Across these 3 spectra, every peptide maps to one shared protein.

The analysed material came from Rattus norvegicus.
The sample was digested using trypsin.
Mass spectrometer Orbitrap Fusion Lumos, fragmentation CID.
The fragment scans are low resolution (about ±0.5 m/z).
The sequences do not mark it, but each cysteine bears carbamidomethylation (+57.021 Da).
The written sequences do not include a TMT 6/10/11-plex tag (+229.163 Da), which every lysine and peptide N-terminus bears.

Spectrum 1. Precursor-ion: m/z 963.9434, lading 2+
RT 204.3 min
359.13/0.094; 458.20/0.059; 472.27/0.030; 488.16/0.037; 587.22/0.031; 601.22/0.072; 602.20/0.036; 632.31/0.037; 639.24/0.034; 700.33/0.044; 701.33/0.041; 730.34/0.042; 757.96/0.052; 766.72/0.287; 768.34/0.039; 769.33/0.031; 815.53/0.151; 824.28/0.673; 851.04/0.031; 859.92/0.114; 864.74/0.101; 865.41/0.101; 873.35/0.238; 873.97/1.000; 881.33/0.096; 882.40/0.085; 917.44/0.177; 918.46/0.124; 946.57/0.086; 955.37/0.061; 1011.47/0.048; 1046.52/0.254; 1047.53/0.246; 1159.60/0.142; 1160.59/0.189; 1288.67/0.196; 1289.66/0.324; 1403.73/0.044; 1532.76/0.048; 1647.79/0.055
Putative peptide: ELCDGLELENEDVY (prob. 99%)
Peaks accounted for: 359.13 = b1; 472.27 = b2; 632.31 = b3; 639.24 = y5; 730.34 = b4-17; 768.34 = y6; 881.33 = y7; 917.44 = b6; 918.46 = b6+i; 1046.52 = b7; 1159.60 = b8; 1288.67 = b9

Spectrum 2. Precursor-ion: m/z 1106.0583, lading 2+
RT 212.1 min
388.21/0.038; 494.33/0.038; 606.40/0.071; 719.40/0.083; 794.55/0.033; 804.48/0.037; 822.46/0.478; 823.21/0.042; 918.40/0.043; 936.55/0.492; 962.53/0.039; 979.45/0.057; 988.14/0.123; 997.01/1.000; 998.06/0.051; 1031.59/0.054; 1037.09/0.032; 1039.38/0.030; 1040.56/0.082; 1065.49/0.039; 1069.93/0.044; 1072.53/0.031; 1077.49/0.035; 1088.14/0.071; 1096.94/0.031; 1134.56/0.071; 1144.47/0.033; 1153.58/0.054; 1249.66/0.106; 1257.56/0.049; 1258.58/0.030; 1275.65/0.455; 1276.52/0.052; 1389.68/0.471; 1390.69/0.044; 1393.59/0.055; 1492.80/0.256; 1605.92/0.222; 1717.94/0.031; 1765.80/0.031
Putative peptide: TYNTINPTDGSVICQVSL (prob. 99%)
Peaks accounted for: 494.33 = b2; 606.40 = y5; 719.40 = y6; 794.55 = a5; 804.48 = b5-18; 822.46 = b5; 918.40 = b6-18; 936.55 = b6; 962.53 = y9; 1077.49 = y10; 1134.56 = b8; 1249.66 = b9; 1257.56 = y12-18; 1275.65 = y12; 1276.52 = y12+i; 1389.68 = y13; 1390.69 = y13+i; 1393.59 = b11; 1492.80 = b12; 1605.92 = b13; 1717.94 = y16; 1765.80 = b14

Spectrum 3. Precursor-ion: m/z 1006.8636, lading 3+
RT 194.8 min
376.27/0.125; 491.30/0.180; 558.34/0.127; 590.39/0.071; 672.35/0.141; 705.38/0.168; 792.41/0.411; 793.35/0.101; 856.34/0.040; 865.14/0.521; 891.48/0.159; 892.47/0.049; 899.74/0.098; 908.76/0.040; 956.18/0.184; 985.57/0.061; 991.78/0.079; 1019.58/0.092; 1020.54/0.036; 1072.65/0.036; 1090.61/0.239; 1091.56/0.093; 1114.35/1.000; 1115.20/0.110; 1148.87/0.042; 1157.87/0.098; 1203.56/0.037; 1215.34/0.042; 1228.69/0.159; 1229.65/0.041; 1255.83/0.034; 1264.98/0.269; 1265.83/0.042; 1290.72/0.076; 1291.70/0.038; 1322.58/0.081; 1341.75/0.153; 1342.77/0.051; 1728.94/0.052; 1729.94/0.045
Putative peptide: NTINPTDGSVICQVSLAQVSDVDK (prob. 99%)
Peaks accounted for: 376.27 = y1; 491.30 = y2; 558.34 = b3; 590.39 = y3; 672.35 = b4; 705.38 = y4; 792.41 = y5; 793.35 = y5+i; 865.14 = b14^2; 891.48 = y6; 892.47 = y6+i; 899.74 = b15-18^2; 908.76 = b15^2; 956.18 = b16-18^2; 985.57 = b7; 1019.58 = y7; 1020.54 = y7+i; 1072.65 = y8-18; 1090.61 = y8; 1091.56 = y8+i; 1114.35 = b19^2; 1157.87 = b20^2; 1203.56 = y9; 1215.34 = b21^2; 1228.69 = b10; 1229.65 = b10+i; 1255.83 = b22-18^2; 1264.98 = b22^2; 1290.72 = y10; 1291.70 = y10+i; 1322.58 = b23^2; 1341.75 = b11; 1342.77 = b11+i; 1728.94 = b14; 1729.94 = b14+i

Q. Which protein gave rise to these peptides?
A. Cytosolic 10-formyltetrahydrofolate dehydrogenase (Aldh1l1, P28037).

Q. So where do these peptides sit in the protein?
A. ELCDGLELENEDVY (366-379), TYNTINPTDGSVICQVSL (438-455), NTINPTDGSVICQVSLAQVSDVDK (440-463).

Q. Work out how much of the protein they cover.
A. 4% of the sequence (40 out of 902 residues).